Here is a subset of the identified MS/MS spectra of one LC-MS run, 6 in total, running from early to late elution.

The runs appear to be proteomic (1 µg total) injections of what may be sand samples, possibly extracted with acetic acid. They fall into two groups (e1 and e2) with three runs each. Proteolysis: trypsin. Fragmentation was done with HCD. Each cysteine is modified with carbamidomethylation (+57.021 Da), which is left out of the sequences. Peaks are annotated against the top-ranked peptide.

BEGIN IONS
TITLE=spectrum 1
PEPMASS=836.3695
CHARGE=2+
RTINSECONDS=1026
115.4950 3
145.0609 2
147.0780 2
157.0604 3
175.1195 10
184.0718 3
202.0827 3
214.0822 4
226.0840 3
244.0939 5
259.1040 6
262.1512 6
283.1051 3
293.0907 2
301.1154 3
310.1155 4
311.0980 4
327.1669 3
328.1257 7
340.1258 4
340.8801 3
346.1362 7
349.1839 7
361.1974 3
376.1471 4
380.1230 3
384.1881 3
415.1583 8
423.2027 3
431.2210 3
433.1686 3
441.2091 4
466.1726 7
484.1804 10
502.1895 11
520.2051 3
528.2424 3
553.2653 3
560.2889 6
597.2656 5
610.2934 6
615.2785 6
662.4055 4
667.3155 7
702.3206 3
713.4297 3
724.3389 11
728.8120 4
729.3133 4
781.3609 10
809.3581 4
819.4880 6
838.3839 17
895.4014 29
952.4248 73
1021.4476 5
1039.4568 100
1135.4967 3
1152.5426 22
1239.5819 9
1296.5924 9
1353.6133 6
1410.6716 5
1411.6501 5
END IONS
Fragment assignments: 175.1195: y1 +R; 262.1512: y2 +S; 349.1839: y3 +S; 610.2934: y6 +GGF; 667.3155: y7 +G; 724.3389: y8 +G; 781.3609: y9 +G; 838.3839: y10 +G; 895.4014: y11 +G; 952.4248: y12 +G; 1039.4568: y13 +S; 1152.5426: y14 +L; 1239.5819: y15 +S; 1296.5924: y16 +G; 1353.6133: y17 +G; 376.1471: b5; 433.1686: b6 +G; 520.2051: b7 +S; 1021.4476: y13-H2O; 157.0604: b2-H2O; 244.0939: b3-H2O; 301.1154: b4-H2O; 415.1583: b6-H2O; 502.1895: b7-H2O; 615.2785: b8-H2O; 147.0780: a2; 145.0609: int. SG; 184.0718: int. SGG-H2O; 202.0827: int. SGG; 259.1040: int. SGGG
Best candidate: SSSGGGSLSGGGGGGGGFSSR [confident, 99%]
Modifications: none | Explained intensity: 73% | Cleavages seen: 15 of 20 | Measured neutral mass: 1670.724 Da | Order not fixed by the main ion series: S1-G4, G16-F18

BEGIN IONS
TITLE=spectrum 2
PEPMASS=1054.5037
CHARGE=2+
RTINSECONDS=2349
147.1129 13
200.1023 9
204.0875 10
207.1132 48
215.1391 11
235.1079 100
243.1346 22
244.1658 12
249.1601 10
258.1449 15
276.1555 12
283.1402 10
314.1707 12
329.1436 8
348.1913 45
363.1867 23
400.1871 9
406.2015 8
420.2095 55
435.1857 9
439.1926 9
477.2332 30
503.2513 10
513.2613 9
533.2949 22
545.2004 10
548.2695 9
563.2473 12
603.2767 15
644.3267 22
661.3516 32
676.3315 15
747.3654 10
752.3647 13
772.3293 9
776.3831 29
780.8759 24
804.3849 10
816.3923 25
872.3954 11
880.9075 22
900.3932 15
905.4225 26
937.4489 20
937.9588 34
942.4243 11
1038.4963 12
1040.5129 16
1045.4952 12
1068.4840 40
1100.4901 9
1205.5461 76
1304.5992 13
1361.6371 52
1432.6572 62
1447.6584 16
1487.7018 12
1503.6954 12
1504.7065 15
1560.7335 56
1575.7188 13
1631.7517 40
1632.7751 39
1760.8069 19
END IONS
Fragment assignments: 147.1129: y1 +K; 276.1555: y2 +E; 363.1867: y3 +S; 420.2095: y4 +G; 533.2949: y5 +L; 661.3516: y6 +Q; 776.3831: y7 +D; 905.4225: y8 +E; 1068.4840: y9 +Y; 1205.5461: y10 +H; 603.2767: y10 2+; 1304.5992: y11 +V; 1361.6371: y12 +G; 1432.6572: y13 +A; 1503.6954: y14 +A; 752.3647: y14 2+; 1560.7335: y15 +G; 780.8759: y15 2+; 1631.7517: y16 +A; 816.3923: y16 2+; 1760.8069: y17 +E; 880.9075: y17 2+; 937.4489: y18 2+ +I; 235.1079: b2 +AY; 348.1913: b3 +I; 477.2332: b4 +E; 548.2695: b5 +A; 676.3315: b7 +GA; 747.3654: b8 +A; 804.3849: b9 +G; 1040.5129: b11 +VH; 1447.6584: b14 +YED; 1575.7188: b15 +Q; 258.1449: y2-H2O; 644.3267: y6-NH3; 872.3954: y17-NH3 2+; 207.1132: a2; 1045.4952: p-H2O 2+; 200.1023: int. AGA; 215.1391: int. IE-CO; 243.1346: int. IE; 314.1707: int. IEA; 329.1436: int. EAGA; 545.2004: int. HYED; 937.9588: y18 2+ iso1; 1504.7065: y14 iso1
Best candidate: AYIEAGAAGVHYEDQLGSEK [confident, 99%]
Modifications: none | Explained intensity: 85% | Cleavages seen: 18 of 19 | Measured neutral mass: 2106.993 Da | Order not fixed by the main ion series: A1-Y2

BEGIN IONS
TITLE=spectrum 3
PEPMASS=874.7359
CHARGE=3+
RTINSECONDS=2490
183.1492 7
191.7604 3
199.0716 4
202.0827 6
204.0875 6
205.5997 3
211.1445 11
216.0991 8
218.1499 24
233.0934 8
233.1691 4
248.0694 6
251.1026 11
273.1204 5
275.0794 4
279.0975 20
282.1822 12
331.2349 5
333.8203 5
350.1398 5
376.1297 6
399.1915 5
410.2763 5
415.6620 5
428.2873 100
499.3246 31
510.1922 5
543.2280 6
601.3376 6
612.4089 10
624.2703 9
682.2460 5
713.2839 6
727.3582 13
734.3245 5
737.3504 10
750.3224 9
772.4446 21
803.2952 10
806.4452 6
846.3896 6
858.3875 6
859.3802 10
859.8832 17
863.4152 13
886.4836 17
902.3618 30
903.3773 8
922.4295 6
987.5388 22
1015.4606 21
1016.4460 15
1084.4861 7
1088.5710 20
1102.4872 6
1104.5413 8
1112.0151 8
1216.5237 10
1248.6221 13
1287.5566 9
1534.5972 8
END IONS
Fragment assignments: 218.1499: y2 +AK; 331.2349: y3 +L; 428.2873: y4 +P; 499.3246: y5 +A; 612.4089: y6 +L; 772.4446: y7 +C; 886.4836: y8 +N; 987.5388: y9 +T; 1088.5710: y10 +T; 1248.6221: y11 +C; 279.0975: b2 +YD; 350.1398: b3 +A; 803.2952: b7; 902.3618: b8 +V; 1015.4606: b9 +I; 1102.4872: b10 +S; 1216.5237: b11 +N; 1287.5566: b12 +A; 1534.5972: b14 +SC; 410.2763: y4-H2O; 1084.4861: b10-H2O; 543.2280: b10-NH3 2+; 251.1026: a2; 183.1492: int. PL-CO; 202.0827: int. SN; 211.1445: int. PL; 216.0991: int. TN; 248.0694: int. SC; 273.1204: int. ASN; 275.0794: int. NC; 282.1822: int. LAP; 376.1297: int. TNC
Best candidate: YDASNDHVISNASCTTNCLAPLAK [confident, 99%]
Modifications: only the fixed ones | Explained intensity: 69% | Cleavages seen: 18 of 23 | Measured neutral mass: 2621.186 Da | Order not fixed by the main ion series: Y1-D2, S4-H7, A23-K24

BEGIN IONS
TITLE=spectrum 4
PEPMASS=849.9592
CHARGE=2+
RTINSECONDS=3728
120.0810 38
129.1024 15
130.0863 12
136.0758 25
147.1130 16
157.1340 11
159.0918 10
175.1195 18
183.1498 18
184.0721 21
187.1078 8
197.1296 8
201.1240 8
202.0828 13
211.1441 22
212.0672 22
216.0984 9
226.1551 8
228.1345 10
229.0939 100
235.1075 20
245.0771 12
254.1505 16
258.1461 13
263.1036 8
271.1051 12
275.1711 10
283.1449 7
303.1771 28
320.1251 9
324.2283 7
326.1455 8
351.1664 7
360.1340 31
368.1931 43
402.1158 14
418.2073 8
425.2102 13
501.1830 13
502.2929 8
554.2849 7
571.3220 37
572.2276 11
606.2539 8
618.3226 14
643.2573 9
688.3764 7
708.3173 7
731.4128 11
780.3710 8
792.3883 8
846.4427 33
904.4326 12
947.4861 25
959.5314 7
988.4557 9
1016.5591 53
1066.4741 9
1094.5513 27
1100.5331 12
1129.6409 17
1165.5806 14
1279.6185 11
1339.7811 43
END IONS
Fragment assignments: 147.1130: y1 +K; 275.1711: y2 +Q; 502.2929: y4 +QV; 688.3764: y5 +W; 846.4427: y7 +GT; 959.5314: y8 +I; 1016.5591: y9 +G; 1129.6409: y10 +I; 1339.7811: y12 +PL; 229.0939: b2 +NN; 360.1340: b3 +M; 129.1024: y1-H2O; 130.0863: y1-NH3; 258.1461: y2-NH3; 212.0672: b2-NH3; 228.1345: int. GIG; 324.2283: int. PLI; 159.0918: immonium W
Best candidate: NNMPLIGIGTWQVQK [confident, 99%]
Modifications: none | Explained intensity: 38% | Cleavages seen: 10 of 14 | Measured neutral mass: 1697.904 Da | Order not fixed by the main ion series: P4-L5, G9-T10, Q12-V13

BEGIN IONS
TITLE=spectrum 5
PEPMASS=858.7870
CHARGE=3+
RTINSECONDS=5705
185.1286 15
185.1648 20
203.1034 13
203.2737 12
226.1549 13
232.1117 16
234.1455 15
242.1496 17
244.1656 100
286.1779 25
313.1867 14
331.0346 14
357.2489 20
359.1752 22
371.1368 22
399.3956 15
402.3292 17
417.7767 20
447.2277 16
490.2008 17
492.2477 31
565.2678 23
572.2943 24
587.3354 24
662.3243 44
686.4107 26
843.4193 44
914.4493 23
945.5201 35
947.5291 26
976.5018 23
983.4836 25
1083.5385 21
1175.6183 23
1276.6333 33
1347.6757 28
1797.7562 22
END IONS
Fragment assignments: 244.1656: y2 +PK; 357.2489: y3 +I; 587.3354: y5 +TE; 686.4107: y6 +V; 945.5201: y8 +CV; 1175.6183: y10 +TE; 1276.6333: y11 +T; 1347.6757: y12 +A; 286.1779: b3 +TAL; 843.4193: b9; 914.4493: b10 +A; 226.1549: y2-H2O; 983.4836: b11-H2O; 185.1286: int. AL; 203.1034: int. TT; 242.1496: int. LQ; 313.1867: int. ALQ; 359.1752: int. CVV
Best candidate: TALQDASGVASLLATTECVVTEIPK [probable, 90%]
Modifications: only the fixed ones | Explained intensity: 56% | Cleavages seen: 11 of 24 | Measured neutral mass: 2573.339 Da | Order not fixed by the main ion series: T1-L3, Q4-V9, S11-L13, T16-E17, C18-V19, T21-E22, P24-K25

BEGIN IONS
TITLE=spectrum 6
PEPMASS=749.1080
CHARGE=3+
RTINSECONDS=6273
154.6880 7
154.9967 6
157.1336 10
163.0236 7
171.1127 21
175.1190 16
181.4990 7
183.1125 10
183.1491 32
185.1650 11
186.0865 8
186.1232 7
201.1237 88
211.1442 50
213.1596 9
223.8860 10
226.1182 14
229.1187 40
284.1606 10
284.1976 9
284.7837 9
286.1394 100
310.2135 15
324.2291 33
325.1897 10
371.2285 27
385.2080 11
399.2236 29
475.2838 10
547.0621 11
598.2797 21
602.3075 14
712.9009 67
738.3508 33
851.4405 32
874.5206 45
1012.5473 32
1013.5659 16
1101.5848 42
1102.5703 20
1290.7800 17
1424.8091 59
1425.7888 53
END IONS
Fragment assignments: 175.1190: y1 +R; 738.3508: y6; 851.4405: y7 +L; 1101.5848: y9 +HL; 1424.8091: y12 +PLL; 712.9009: y12 2+; 874.5206: y15 2+ +PLL; 229.1187: b2 +DI; 286.1394: b3 +G; 399.2236: b4 +I; 201.1237: a2; 371.2285: a4; 171.1127: int. IG; 183.1491: int. PL-CO; 185.1650: int. IV-CO; 211.1442: int. PL; 213.1596: int. IV; 284.1976: int. IGI; 310.2135: int. IVP; 324.2291: int. PLL
Best candidate: DIGIVPLLPLLHLLSQNYAR [probable, 90%]
Modifications: none | Explained intensity: 70% | Cleavages seen: 9 of 19 | Measured neutral mass: 2244.302 Da | Order not fixed by the main ion series: D1-I2, P6-L8, P9-L11, H12-L13, S15-A19